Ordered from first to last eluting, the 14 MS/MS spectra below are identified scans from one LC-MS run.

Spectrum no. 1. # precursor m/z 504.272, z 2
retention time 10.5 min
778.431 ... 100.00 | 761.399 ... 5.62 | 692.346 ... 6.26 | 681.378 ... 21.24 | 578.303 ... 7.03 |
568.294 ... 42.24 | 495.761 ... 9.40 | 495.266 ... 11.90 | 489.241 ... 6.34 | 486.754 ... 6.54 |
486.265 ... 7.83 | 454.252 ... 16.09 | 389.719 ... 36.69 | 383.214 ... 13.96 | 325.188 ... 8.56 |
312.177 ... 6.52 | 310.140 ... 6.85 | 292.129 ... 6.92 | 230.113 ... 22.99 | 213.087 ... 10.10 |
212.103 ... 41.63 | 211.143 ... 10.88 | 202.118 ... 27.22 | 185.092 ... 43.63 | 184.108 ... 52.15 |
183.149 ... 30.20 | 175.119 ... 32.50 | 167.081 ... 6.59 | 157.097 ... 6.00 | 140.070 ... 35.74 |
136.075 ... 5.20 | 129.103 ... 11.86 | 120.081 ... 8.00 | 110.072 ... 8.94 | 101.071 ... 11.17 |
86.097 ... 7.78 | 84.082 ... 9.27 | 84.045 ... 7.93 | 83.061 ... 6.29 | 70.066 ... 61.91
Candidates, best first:
- QTPLNAAHR (secure)
Peak identities:
175.119: y1
312.177: y2
383.214: y3
454.252: y4
568.294: y5
681.378: y6
778.431: y7
389.719: y7^2
230.113: b2
761.399: y7-17
212.103: b2-18
213.087: b2-17
310.140: b3-17
101.071: a1
202.118: a2
495.266: precursor-18^2
495.761: precursor-17^2
183.149: internal PL-28
211.143: internal PL
325.188: internal PLN
70.066: imm P
84.045: imm Q-17
86.097: imm L/I
110.072: imm H

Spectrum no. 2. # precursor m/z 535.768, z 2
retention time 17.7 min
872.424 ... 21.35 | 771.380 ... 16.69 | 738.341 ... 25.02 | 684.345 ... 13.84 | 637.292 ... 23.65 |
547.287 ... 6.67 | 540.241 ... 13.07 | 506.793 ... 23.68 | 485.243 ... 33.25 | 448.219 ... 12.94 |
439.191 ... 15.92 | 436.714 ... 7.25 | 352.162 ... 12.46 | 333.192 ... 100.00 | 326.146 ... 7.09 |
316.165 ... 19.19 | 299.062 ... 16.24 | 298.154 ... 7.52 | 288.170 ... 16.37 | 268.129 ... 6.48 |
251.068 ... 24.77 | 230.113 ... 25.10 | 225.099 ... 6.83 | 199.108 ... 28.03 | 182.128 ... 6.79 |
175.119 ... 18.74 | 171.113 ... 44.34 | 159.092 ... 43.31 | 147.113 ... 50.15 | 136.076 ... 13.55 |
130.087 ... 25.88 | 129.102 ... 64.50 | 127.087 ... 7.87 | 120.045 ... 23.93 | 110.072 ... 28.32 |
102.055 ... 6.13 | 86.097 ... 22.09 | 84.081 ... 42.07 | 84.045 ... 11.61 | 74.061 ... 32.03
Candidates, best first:
- TPTSHVDWK (secure)
Peak identities:
147.113: y1
333.192: y2
448.219: y3
547.287: y4
684.345: y5
771.380: y6
872.424: y7
436.714: y7^2
485.243: y8^2
199.108: b2
738.341: b7
129.102: y1-18
130.087: y1-17
316.165: y2-17
74.061: a1
171.113: a2
225.099: internal SH
326.146: internal TSH
352.162: internal HVD
439.191: internal SHVD
637.292: internal PTSHVD
84.081: imm K-17
110.072: imm H
159.092: imm W

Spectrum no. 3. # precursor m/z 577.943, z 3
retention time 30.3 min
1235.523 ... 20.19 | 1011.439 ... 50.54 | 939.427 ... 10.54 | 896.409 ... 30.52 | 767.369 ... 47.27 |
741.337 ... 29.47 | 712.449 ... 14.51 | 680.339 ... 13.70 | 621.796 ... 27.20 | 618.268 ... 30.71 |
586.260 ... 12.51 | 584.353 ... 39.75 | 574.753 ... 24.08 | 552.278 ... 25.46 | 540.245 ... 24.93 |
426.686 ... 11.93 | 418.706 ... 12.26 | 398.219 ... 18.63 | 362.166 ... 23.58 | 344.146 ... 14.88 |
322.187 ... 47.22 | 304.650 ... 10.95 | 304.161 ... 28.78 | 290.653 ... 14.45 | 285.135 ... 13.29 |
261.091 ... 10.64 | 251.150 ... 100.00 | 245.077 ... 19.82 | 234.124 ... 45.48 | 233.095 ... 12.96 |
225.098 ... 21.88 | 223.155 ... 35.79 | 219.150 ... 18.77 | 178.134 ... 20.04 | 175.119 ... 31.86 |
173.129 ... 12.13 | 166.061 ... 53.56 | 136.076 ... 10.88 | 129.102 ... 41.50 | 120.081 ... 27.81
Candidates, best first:
- LHFVSHDESQTEFR (secure)
Peak identities:
175.119: y1
322.187: y2
552.278: y4
680.339: y5
767.369: y6
896.409: y7
1011.439: y8
574.753: y9^2
1235.523: y10
618.268: y10^2
741.337: y12^2
540.245: y13^3
251.150: b2
398.219: b3
418.706: b7^2
223.155: a2
225.098: internal SH
245.077: internal DE
285.135: internal HF
120.081: imm F

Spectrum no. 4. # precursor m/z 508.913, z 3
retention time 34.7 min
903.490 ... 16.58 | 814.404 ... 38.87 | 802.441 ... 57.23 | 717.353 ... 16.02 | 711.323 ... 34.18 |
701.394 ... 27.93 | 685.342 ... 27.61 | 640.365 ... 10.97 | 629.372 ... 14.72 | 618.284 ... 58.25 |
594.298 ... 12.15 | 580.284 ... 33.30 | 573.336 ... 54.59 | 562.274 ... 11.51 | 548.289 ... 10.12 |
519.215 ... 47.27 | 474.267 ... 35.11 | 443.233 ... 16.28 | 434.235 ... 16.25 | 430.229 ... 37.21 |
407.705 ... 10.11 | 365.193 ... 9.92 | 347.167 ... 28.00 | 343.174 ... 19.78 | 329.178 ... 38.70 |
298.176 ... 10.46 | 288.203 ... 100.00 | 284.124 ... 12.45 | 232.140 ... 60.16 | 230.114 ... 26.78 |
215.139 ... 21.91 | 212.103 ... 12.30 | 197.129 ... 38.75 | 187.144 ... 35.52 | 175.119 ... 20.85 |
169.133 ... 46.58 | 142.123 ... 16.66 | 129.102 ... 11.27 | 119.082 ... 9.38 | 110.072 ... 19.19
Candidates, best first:
- GHGISQMPVVGDDGR (secure)
Peak identities:
175.119: y1
232.140: y2
347.167: y3
519.215: y5
618.284: y6
717.353: y7
814.404: y8
407.705: y8^2
365.193: b4
580.284: b6
711.323: b7
562.274: b6-18
110.072: imm H

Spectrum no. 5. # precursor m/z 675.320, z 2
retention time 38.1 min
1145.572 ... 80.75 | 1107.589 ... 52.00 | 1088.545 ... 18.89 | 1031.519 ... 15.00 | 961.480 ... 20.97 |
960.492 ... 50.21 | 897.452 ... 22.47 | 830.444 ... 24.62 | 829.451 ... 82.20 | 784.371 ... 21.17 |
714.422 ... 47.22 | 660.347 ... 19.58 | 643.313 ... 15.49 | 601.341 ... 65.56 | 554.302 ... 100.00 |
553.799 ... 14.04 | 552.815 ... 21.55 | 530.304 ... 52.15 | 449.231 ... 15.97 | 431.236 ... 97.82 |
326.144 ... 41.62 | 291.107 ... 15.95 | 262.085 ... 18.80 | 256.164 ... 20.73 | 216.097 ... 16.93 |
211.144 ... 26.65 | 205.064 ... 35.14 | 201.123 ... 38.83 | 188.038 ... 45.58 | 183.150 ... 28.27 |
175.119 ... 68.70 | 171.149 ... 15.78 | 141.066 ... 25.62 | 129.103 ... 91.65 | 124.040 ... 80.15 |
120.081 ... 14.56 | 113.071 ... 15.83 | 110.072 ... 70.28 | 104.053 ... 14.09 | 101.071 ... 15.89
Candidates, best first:
- GM[+15.9949]GGAMDLAVGAQR (secure)
Peak identities:
175.119: y1
431.236: y4
530.304: y5
601.341: y6
714.422: y7
829.451: y8
960.492: y9
1031.519: y10
1088.545: y11
1145.572: y12
205.064: b2
262.085: b3
141.066: b2-64
326.144: b5-64
101.071: imm Q
104.053: imm M

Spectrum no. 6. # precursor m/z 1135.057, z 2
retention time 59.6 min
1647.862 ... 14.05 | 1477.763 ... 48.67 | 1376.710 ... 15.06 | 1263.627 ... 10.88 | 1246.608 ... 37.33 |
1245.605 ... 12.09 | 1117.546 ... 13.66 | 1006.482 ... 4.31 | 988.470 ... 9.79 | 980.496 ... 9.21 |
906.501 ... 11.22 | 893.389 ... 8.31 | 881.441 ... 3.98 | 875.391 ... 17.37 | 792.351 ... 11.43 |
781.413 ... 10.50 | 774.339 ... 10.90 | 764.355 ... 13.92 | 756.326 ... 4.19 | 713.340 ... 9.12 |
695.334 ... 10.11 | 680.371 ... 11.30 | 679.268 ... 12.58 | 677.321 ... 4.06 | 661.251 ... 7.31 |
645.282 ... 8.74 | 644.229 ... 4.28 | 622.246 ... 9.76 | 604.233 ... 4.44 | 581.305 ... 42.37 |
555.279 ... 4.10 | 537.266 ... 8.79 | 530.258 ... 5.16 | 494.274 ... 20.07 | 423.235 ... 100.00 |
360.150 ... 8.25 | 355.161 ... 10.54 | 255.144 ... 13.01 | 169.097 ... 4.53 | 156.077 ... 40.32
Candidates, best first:
- FDSGSQGITLQPEQTVSAPAVH (secure)
Peak identities:
156.077: y1
255.144: y2
423.235: y4
494.274: y5
581.305: y6
680.371: y7
781.413: y8
1263.627: y12
1376.710: y13
1477.763: y14
1647.862: y16
622.246: b6
679.268: b7
792.351: b8
893.389: b9
1006.482: b10
1245.605: y12-18
1246.608: y12-17
604.233: b6-18
661.251: b7-18
774.339: b8-18
875.391: b9-18
988.470: b10-18
764.355: a8
169.097: internal AP
355.161: internal QPE
360.150: internal SGSQ
555.279: internal PEQTV

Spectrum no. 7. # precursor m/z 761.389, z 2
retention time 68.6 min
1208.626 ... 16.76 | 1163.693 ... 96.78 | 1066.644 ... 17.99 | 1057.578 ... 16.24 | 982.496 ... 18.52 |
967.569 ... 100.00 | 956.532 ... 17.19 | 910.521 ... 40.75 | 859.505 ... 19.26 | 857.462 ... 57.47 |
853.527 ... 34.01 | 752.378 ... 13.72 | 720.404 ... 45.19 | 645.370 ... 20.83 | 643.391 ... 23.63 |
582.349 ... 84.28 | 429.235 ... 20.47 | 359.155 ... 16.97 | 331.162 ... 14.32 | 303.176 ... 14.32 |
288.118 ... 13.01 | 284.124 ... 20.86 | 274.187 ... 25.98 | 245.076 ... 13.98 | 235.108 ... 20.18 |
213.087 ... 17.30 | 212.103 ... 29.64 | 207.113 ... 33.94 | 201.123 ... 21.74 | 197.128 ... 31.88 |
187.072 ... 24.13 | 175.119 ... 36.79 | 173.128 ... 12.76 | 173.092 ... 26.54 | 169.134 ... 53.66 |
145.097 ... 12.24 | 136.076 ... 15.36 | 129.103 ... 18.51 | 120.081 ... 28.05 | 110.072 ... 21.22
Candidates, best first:
- SFTETVHGLFEVR (secure)
Peak identities:
175.119: y1
274.187: y2
720.404: y6
857.462: y7
429.235: y7^2
956.532: y8
1057.578: y9
235.108: b2
645.370: y5-18
207.113: a2
752.378: precursor-18^2
110.072: imm H
120.081: imm F
Likely interfering peptide: ATGEPVGGPLGALVQR, 2+, precursor 761.43. Ions: b2 173.092, y2 303.176, b4 359.155, y6 643.391, y8 853.527, y10 967.569, y12 1163.693

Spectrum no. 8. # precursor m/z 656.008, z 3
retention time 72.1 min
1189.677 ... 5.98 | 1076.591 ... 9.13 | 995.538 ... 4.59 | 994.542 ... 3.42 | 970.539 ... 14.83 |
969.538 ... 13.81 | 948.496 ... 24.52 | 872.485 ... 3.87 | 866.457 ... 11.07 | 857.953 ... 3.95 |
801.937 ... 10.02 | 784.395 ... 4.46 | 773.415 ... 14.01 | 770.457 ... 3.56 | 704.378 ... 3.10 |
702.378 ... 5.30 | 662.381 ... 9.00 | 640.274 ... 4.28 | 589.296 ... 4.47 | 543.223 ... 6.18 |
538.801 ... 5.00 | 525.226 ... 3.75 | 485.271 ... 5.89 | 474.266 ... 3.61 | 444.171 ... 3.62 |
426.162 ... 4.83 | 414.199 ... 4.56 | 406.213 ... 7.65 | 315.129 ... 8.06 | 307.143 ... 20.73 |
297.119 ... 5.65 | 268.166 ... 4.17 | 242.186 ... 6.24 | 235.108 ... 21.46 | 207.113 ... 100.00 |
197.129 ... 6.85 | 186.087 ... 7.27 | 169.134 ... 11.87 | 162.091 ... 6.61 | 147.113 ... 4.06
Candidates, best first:
- SFEGQEVIKPFNALVC[+57.0215]K (secure)
Peak identities:
147.113: y1
307.143: y2
406.213: y3
704.378: y6
948.496: y8
1076.591: y9
538.801: y9^2
1189.677: y10
801.937: y14^2
866.457: y15^2
235.108: b2
857.953: y15-17^2
207.113: a2
186.087: internal GQ
297.119: internal EGQ-18
315.129: internal EGQ
414.199: internal GQEV
444.171: internal EGQE
Likely interfering peptide: LKPMAGGEPIPVALDEVAR, 3+, precursor 655.03. Ions: b2 242.186, y4 474.266, y5 589.296, y6 702.378, y7 773.415, y8 872.485, y9 969.538, b10 994.542

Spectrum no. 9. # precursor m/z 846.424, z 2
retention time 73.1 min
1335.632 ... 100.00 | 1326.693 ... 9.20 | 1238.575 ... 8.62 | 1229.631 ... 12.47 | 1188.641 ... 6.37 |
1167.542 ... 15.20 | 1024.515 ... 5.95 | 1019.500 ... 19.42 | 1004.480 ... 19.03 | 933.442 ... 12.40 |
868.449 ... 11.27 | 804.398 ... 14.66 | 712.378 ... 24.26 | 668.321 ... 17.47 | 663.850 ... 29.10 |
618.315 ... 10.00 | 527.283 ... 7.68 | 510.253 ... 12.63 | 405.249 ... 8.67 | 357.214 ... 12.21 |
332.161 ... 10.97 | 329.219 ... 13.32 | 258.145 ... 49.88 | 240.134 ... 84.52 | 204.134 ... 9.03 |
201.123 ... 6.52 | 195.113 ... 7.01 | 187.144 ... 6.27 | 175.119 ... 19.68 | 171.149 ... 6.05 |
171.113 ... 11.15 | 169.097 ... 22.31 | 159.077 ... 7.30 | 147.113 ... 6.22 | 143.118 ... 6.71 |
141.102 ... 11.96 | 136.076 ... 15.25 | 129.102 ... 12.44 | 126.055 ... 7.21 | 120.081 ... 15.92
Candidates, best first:
- ASVVPAYAEWSNLER (secure)
Peak identities:
175.119: y1
618.315: y5
804.398: y6
933.442: y7
1004.480: y8
1167.542: y9
1238.575: y10
1335.632: y11
668.321: y11^2
159.077: b2
258.145: b3
357.214: b4
240.134: b3-18
329.219: a4
141.102: internal PA-28
169.097: internal PA
332.161: internal PAY
136.076: imm Y

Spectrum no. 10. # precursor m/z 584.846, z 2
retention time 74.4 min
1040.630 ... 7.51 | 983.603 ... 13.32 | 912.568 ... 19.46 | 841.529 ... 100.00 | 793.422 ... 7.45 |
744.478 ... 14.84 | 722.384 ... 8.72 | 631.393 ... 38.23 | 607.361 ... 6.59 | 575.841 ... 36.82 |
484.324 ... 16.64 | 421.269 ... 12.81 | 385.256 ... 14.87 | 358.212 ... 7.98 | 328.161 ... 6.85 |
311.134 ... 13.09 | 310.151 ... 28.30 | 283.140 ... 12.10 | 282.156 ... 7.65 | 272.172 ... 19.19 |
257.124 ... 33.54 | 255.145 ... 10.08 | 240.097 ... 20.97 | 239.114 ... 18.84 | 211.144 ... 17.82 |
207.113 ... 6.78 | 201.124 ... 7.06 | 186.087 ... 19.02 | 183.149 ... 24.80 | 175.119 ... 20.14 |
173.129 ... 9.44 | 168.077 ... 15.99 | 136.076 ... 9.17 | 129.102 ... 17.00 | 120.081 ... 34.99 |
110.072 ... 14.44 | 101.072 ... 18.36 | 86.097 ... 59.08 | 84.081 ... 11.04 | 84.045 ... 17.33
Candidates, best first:
- QGAAPLFVLPR (secure)
Peak identities:
175.119: y1
272.172: y2
385.256: y3
484.324: y4
631.393: y5
744.478: y6
841.529: y7
421.269: y7^2
912.568: y8
983.603: y9
1040.630: y10
186.087: b2
257.124: b3
328.161: b4
255.145: y2-17
168.077: b2-18
239.114: b3-18
240.097: b3-17
310.151: b4-18
311.134: b4-17
101.072: a1
575.841: precursor-18^2
183.149: internal PL-28
211.144: internal PL
358.212: internal PLF
84.045: imm Q-17
86.097: imm L/I
120.081: imm F

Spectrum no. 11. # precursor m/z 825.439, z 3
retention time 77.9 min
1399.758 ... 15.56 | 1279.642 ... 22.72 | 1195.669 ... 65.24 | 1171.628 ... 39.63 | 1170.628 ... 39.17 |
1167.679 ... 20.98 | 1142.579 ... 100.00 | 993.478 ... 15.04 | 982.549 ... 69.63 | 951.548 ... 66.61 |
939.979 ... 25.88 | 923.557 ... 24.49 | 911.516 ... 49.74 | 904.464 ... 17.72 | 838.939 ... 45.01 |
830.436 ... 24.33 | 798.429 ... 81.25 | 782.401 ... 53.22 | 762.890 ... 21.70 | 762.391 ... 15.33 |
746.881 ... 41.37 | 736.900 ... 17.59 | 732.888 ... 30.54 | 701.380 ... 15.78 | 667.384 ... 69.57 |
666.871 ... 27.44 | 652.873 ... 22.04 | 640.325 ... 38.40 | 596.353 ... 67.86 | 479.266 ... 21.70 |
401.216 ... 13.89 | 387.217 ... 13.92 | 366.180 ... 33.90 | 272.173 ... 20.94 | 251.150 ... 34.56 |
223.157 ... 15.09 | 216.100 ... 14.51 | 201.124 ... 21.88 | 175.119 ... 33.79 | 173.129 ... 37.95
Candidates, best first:
- RVMPLPVSAPFHC[+57.0215]ALMAPVQPR (secure)
Peak identities:
175.119: y1
272.173: y2
596.353: y5
667.384: y6
798.429: y7
911.516: y8
982.549: y9
1142.579: y10
1279.642: y11
640.325: y11^2
762.391: y13^2
387.217: b3
951.548: b9
1195.669: b11
666.871: b12^2
746.881: b13^2
782.401: b14^2
838.939: b15^2
904.464: b16^2
939.979: b17^2
830.436: b15-17^2
923.557: a9
1167.679: a11
762.890: y13^2+i

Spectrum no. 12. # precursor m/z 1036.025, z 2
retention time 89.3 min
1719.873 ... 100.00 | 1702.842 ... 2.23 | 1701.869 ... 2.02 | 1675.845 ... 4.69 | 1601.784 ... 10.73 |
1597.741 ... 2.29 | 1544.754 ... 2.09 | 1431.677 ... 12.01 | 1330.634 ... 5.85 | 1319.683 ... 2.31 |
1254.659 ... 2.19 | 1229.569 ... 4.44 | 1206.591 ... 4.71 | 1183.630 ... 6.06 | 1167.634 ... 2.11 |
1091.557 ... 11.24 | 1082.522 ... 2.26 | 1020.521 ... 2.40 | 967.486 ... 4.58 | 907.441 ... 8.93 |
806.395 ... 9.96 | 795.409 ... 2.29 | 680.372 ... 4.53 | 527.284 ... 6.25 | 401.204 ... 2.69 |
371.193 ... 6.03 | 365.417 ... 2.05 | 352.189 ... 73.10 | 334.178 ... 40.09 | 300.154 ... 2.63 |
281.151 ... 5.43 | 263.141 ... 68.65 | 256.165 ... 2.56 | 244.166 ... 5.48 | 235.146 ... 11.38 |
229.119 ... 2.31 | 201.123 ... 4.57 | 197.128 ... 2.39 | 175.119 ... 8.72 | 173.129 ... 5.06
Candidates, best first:
- AALDVGITTFDTADVYAATR (secure)
Peak identities:
175.119: y1
680.372: y6
795.409: y7
967.486: y9
1082.522: y10
1229.569: y11
1330.634: y12
1431.677: y13
1544.754: y14
1601.784: y15
256.165: b3
371.193: b4
527.284: b6

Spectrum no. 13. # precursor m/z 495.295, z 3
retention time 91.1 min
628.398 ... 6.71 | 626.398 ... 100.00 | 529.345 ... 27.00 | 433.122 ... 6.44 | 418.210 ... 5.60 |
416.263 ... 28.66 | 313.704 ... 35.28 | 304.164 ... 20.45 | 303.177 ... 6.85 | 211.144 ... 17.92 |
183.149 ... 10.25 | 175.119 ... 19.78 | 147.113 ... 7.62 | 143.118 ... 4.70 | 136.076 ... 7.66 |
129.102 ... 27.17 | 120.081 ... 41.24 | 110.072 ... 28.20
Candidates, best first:
- VGFVGGIEVPLIQR (probable)
Peak identities:
175.119: y1
303.177: y2
416.263: y3
529.345: y4
626.398: y5
313.704: y5^2
304.164: b3
129.102: a2
183.149: internal PL-28
211.144: internal PL
120.081: imm F

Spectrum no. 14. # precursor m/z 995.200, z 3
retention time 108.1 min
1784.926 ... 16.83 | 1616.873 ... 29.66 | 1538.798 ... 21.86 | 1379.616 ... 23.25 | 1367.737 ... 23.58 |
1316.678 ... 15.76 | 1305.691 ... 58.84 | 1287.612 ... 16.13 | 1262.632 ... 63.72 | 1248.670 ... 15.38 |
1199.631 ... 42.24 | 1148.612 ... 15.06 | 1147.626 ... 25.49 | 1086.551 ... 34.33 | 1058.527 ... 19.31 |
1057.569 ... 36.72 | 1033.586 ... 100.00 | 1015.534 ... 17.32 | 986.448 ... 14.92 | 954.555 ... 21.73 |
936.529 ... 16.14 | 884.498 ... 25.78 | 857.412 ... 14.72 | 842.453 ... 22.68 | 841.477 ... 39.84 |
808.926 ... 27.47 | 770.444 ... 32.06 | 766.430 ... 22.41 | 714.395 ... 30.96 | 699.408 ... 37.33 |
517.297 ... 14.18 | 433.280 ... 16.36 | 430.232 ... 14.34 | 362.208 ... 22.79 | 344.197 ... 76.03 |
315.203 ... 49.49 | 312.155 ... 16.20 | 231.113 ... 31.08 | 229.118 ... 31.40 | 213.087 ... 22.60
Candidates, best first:
- LKSM[+15.9949]IGPDIDIPAPDVGTNPGIMALLYR (probable)
Peak identities:
766.430: y6
936.529: y8
1033.586: y9
517.297: y9^2
1147.626: y10
1248.670: y11
1305.691: y12
1616.873: y15
808.926: y15^2
1784.926: y17
1086.551: b10
1199.631: b11
1367.737: b13
1015.534: b20-18^2
312.155: internal PDV

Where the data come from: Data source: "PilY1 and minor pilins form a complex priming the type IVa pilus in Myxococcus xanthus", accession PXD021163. The sample was taken from Myxococcus xanthus DK 1622. Protein cleavage by trypsin. Spectra were acquired on Q Exactive.